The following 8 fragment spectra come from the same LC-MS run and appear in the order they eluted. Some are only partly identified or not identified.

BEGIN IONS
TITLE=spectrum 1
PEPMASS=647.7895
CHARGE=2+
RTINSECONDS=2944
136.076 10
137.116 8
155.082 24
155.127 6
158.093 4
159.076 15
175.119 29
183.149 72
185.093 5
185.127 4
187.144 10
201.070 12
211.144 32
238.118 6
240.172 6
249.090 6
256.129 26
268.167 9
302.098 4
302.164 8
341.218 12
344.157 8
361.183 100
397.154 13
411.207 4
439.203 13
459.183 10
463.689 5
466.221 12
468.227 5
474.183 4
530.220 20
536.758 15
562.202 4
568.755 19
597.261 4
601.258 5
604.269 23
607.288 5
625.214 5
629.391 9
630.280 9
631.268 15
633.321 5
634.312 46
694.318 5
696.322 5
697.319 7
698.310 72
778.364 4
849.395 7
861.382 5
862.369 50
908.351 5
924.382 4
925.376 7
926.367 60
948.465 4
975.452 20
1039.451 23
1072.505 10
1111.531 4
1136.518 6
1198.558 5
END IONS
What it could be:
1. TGPLC[+125.0477]PAC[+125.0477]M[+15.9949]K[+8.0142] [probable, 90%]
Protein match: DNA polymerase alpha catalytic subunit (POLA1, P09884)
Location: 1367-1376
Taxon: Homo sapiens
Neutral mass: 1293.564 Da
Explained peaks: [(155.13, "y1"), (302.16, "y2"), (530.22, "y3"), (601.26, "y4"), (698.31, "y5"), (926.37, "y6"), (463.69, "y6²⁺"), (1039.45, "y7"), (568.76, "y8²⁺"), (159.08, "b2"), (256.13, "b3"), (694.32, "b6"), (137.12, "y1-H2O"), (466.22, "y3-CH4SO"), (634.31, "y5-CH4SO"), (862.37, "y6-CH4SO"), (975.45, "y7-CH4SO"), (1072.51, "y8-CH4SO"), (536.76, "y8-CH4SO²⁺"), (238.12, "b3-H2O"), (268.17, "int. GPL"), (397.15, "int. C[+125.0477]PA"), (439.20, "int. PLC[+125.0477]"), (607.29, "int. PLC[+125.0477]PA"), (625.21, "int. C[+125.0477]PAC[+125.0477]")]

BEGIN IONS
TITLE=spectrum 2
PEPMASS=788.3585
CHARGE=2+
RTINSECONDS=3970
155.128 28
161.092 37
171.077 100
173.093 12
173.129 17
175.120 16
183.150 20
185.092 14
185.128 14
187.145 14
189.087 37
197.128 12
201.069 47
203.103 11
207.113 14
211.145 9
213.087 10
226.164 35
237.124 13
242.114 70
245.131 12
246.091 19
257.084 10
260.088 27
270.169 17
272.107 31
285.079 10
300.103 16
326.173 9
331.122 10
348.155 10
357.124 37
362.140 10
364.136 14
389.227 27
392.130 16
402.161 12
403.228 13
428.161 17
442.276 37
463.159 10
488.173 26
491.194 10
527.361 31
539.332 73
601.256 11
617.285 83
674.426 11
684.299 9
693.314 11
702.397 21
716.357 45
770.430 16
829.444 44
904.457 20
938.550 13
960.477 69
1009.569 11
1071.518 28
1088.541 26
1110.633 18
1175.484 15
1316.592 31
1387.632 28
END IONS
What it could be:
1. STAC[+125.0477]QMLVC[+125.0477]YAK[+8.0142] [probable, 90%]
Protein match: Importin-5 (IPO5, O00410)
Location: 679-690
Taxon: Homo sapiens
Neutral mass: 1574.702 Da
Explained peaks: [(155.13, "y1"), (226.16, "y2"), (389.23, "y3"), (617.29, "y4"), (716.36, "y5"), (829.44, "y6"), (960.48, "y7"), (1088.54, "y8"), (1316.59, "y9"), (1387.63, "y10"), (189.09, "b2"), (1071.52, "y8-NH3"), (171.08, "b2-H2O"), (242.11, "b3-H2O"), (161.09, "a2"), (173.09, "int. TA"), (245.13, "int. ML"), (272.11, "int. AC[+125.0477]-CO"), (300.10, "int. AC[+125.0477]"), (357.12, "int. C[+125.0477]Q"), (364.14, "int. C[+125.0477]Y-CO"), (392.13, "int. C[+125.0477]Y"), (428.16, "int. AC[+125.0477]Q"), (491.19, "int. VC[+125.0477]Y")]

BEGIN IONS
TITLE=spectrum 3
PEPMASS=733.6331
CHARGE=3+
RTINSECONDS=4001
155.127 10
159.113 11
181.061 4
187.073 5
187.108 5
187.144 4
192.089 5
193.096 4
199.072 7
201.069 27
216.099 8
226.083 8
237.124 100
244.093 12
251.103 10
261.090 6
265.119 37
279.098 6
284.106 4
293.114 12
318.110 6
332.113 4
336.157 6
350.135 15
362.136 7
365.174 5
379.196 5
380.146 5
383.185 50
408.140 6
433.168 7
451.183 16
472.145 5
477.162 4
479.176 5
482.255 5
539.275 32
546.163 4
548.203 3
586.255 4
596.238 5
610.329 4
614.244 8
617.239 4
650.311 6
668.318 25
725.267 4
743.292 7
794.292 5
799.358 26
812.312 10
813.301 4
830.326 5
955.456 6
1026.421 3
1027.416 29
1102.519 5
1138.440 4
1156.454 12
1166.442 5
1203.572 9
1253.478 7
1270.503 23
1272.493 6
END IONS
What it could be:
1. TYADYESVNEC[+125.0477]MEGVC[+125.0477]K[+8.0142] [probable, 90%]
Protein match: Enhancer of rudimentary homolog (ERH, P84090)
Location: 18-34
Taxon: Homo sapiens
Neutral mass: 2197.877 Da
Explained peaks: [(155.13, "y1"), (383.19, "y2"), (482.26, "y3"), (539.28, "y4"), (668.32, "y5"), (799.36, "y6"), (1027.42, "y7"), (1156.45, "y8"), (1270.50, "y9"), (265.12, "b2"), (336.16, "b3"), (451.18, "b4"), (614.24, "b5"), (743.29, "b6"), (830.33, "b7"), (365.17, "y2-H2O"), (650.31, "y5-H2O"), (1138.44, "y8-H2O"), (1253.48, "y9-NH3"), (596.24, "b5-H2O"), (812.31, "b7-H2O"), (237.12, "a2"), (586.26, "a5"), (159.11, "int. SV-CO"), (187.07, "int. AD"), (187.11, "int. SV"), (216.10, "int. NE-CO"), (226.08, "int. NE-H2O"), (244.09, "int. NE"), (251.10, "int. DY-CO"), (261.09, "int. ME"), (279.10, "int. DY"), (293.11, "int. YE"), (318.11, "int. MEG"), (350.14, "int. YAD"), (362.14, "int. YES-H2O"), (380.15, "int. YES"), (408.14, "int. DYE"), (479.18, "int. ADYE")]

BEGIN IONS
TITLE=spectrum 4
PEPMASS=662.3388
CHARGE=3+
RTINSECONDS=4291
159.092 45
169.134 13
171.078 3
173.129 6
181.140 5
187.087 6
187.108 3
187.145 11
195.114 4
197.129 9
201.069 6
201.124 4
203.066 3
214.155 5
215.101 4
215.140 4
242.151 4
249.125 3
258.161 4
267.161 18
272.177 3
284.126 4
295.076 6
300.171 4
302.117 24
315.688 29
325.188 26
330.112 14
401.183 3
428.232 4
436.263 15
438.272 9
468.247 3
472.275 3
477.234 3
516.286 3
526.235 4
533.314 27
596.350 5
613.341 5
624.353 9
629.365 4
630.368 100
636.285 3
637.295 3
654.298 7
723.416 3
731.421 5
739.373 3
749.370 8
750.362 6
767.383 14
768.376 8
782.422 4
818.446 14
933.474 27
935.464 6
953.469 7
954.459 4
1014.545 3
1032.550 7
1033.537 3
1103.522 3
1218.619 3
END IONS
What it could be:
1. TC[+125.0477]PVQLWVDSTPPPGTR[+6.0201] [probable, 90%]
Protein match: Cellular tumor antigen p53 (TP53, P04637)
Location: 140-156
Taxon: Homo sapiens
Neutral mass: 1983.995 Da
Explained peaks: [(181.14, "y1"), (436.26, "y4"), (533.31, "y5"), (267.16, "y5²⁺"), (630.37, "y6"), (315.69, "y6²⁺"), (731.42, "y7"), (818.45, "y8"), (933.47, "y9"), (1032.55, "y10"), (1218.62, "y11"), (330.11, "b2"), (526.24, "b4"), (654.30, "b5"), (767.38, "b6"), (953.47, "b7"), (516.29, "y5-NH3"), (613.34, "y6-NH3"), (1014.55, "y10-H2O"), (636.29, "b5-H2O"), (749.37, "b6-H2O"), (750.36, "b6-NH3"), (302.12, "a2"), (169.13, "int. PV-CO"), (187.11, "int. VD-CO"), (195.11, "int. PP"), (197.13, "int. PV"), (203.07, "int. DS"), (214.16, "int. QL-CO"), (215.10, "int. VD"), (242.15, "int. QL"), (272.18, "int. LW-CO"), (300.17, "int. LW"), (325.19, "int. PVQ"), (401.18, "int. WVD"), (428.23, "int. QLW"), (438.27, "int. PVQL"), (624.35, "int. PVQLW"), (723.42, "int. PVQLWV"), (159.09, "Imm-W")]

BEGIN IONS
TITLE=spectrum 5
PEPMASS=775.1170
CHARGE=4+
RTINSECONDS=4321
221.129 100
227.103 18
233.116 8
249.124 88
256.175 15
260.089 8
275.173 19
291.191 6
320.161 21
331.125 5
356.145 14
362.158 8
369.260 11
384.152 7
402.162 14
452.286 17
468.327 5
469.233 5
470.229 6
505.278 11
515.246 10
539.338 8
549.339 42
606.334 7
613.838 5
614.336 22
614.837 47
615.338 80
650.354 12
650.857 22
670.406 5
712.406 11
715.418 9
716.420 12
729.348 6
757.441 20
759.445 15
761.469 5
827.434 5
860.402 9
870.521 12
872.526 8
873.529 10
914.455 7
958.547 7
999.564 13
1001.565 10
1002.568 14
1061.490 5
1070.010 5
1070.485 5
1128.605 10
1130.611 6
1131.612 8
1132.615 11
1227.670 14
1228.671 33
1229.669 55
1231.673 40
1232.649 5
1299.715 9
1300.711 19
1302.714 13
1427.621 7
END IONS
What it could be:
1. SGDAAIVDMVPGK[+8.0142]PM[+15.9949]C[+125.0477]VESFSDYPPLGR[+10.0083] [favoured, 75%]
2. SGDAAIVDM[+15.9949]VPGK[+8.0142]PMC[+125.0477]VESFSDYPPLGR[+10.0083] [outside chance, 10%]
Positional isomers that this scan does not fully resolve.
Neutral mass: 3096.439 Da
Explained peaks (first sequence): [(452.29, "y4"), (549.34, "y5"), (275.17, "y5²⁺"), (712.41, "y6"), (827.43, "y7"), (914.46, "y8"), (1070.01, "y18²⁺"), (260.09, "b3"), (331.13, "b4"), (402.16, "b5"), (515.25, "b6"), (729.35, "b8"), (1061.49, "y18-NH3²⁺"), (384.15, "b5-H2O")]

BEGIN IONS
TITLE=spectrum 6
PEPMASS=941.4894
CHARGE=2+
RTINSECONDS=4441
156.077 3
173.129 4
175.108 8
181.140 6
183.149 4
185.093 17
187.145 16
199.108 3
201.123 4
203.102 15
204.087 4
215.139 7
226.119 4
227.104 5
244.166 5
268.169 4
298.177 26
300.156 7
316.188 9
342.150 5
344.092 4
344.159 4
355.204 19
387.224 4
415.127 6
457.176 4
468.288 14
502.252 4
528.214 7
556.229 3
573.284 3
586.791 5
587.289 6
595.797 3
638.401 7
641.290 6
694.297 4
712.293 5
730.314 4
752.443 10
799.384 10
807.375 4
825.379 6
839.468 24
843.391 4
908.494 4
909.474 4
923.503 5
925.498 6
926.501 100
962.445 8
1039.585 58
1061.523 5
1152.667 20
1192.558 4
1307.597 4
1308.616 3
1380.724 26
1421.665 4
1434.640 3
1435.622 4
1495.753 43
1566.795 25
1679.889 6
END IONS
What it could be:
1. TTLADC[+125.0477]LISSNGIISSR[+6.0201] [probable, 90%]
Protein match: Elongation factor-like GTPase 1 (EFL1, Q7Z2Z2)
Location: 33-49
Taxon: Homo sapiens
Neutral mass: 1880.964 Da
Explained peaks: [(181.14, "y1"), (268.17, "y2"), (355.20, "y3"), (468.29, "y4"), (638.40, "y6"), (752.44, "y7"), (839.47, "y8"), (926.50, "y9"), (1039.59, "y10"), (1152.67, "y11"), (1380.72, "y12"), (1495.75, "y13"), (1566.80, "y14"), (1679.89, "y15"), (203.10, "b2"), (316.19, "b3"), (387.22, "b4"), (502.25, "b5"), (730.31, "b6"), (843.39, "b7"), (908.49, "y9-H2O"), (909.47, "y9-NH3"), (185.09, "b2-H2O"), (298.18, "b3-H2O"), (712.29, "b6-H2O"), (825.38, "b7-H2O"), (175.11, "a2"), (173.13, "int. IS-CO"), (187.15, "int. TL-CO"), (201.12, "int. IS"), (215.14, "int. TL"), (300.16, "int. LAD"), (342.15, "int. C[+125.0477]L"), (344.09, "int. DC[+125.0477]"), (415.13, "int. ADC[+125.0477]"), (457.18, "int. DC[+125.0477]L"), (528.21, "int. LADC[+125.0477]")]

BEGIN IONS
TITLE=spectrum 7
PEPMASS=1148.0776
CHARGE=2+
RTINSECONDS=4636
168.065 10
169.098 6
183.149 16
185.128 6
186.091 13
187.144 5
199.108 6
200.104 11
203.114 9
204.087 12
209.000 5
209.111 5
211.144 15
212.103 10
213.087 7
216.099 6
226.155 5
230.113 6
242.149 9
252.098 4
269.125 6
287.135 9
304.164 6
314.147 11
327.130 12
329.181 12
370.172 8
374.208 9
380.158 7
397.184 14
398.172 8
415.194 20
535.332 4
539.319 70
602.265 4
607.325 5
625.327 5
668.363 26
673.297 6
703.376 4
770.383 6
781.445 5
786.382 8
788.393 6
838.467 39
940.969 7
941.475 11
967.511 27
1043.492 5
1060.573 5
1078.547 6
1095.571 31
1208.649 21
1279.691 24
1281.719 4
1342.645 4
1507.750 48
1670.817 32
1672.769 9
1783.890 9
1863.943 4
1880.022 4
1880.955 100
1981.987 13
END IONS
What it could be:
1. GGAQTPLYC[+125.0477]ALQEGIEPLSGR[+10.0083] [probable, 90%]
Protein match: Dehydrogenase/reductase SDR family member 13 (DHRS13, Q6UX07)
Location: 260-280
Taxon: Homo sapiens
Neutral mass: 2294.141 Da
Explained peaks: [(185.13, "y1"), (242.15, "y2"), (329.18, "y3"), (539.32, "y5"), (668.36, "y6"), (781.45, "y7"), (838.47, "y8"), (967.51, "y9"), (1095.57, "y10"), (1208.65, "y11"), (1279.69, "y12"), (1507.75, "y13"), (1670.82, "y14"), (1783.89, "y15"), (1880.96, "y16"), (1981.99, "y17"), (186.09, "b3"), (314.15, "b4"), (415.19, "b5"), (625.33, "b7"), (788.39, "b8"), (1078.55, "y10-NH3"), (397.18, "b5-H2O"), (398.17, "b5-NH3"), (607.33, "b7-H2O"), (770.38, "b8-H2O"), (183.15, "int. PL-CO"), (199.11, "int. TP"), (200.10, "int. AQ"), (211.14, "int. PL"), (212.10, "int. QT-H2O"), (230.11, "int. QT"), (374.21, "int. PLY"), (602.27, "int. PLYC[+125.0477]"), (786.38, "int. PLYC[+125.0477]AL")]

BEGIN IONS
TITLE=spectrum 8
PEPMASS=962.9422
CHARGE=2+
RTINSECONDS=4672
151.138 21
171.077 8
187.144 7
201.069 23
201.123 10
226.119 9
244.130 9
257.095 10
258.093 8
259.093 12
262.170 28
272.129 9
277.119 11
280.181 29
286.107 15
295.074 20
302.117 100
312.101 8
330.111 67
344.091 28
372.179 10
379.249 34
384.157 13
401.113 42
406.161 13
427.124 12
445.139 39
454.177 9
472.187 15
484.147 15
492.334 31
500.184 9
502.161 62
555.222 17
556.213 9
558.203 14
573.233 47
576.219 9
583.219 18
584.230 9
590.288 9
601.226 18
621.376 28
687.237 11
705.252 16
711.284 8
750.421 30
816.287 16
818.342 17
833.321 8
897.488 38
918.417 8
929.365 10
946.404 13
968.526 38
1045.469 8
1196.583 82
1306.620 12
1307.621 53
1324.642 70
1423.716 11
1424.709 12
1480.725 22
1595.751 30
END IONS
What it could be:
1. TC[+125.0477]DGVQC[+125.0477]AFEELVEK[+4.0251] [probable, 90%]
Protein match: Ras-related protein Rab-18 (RAB18, Q9NP72)
Location: 154-168
Taxon: Homo sapiens
Neutral mass: 1923.870 Da
Explained peaks: [(151.14, "y1"), (280.18, "y2"), (379.25, "y3"), (492.33, "y4"), (621.38, "y5"), (750.42, "y6"), (897.49, "y7"), (968.53, "y8"), (1196.58, "y9"), (1324.64, "y10"), (1423.72, "y11"), (1480.73, "y12"), (1595.75, "y13"), (330.11, "b2"), (445.14, "b3"), (502.16, "b4"), (601.23, "b5"), (262.17, "y2-H2O"), (1306.62, "y10-H2O"), (1307.62, "y10-NH3"), (312.10, "b2-H2O"), (427.12, "b3-H2O"), (484.15, "b4-H2O"), (583.22, "b5-H2O"), (711.28, "b6-H2O"), (302.12, "a2"), (573.23, "a5"), (259.09, "int. EE"), (277.12, "int. FE"), (344.09, "int. C[+125.0477]D"), (372.18, "int. EEL"), (401.11, "int. C[+125.0477]DG"), (406.16, "int. FEE"), (500.18, "int. C[+125.0477]DGV"), (1424.71, "y11+i")]

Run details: The material is from Homo sapiens. Sample details: strain: HAP1; material: cells; dose: 5 µM; time: 4 hours; extract: diGly (ubiquitin remnant) peptide enrichment. Enzyme: trypsin. Precursors were fragmented using HCD; instrument: Q Exactive Plus.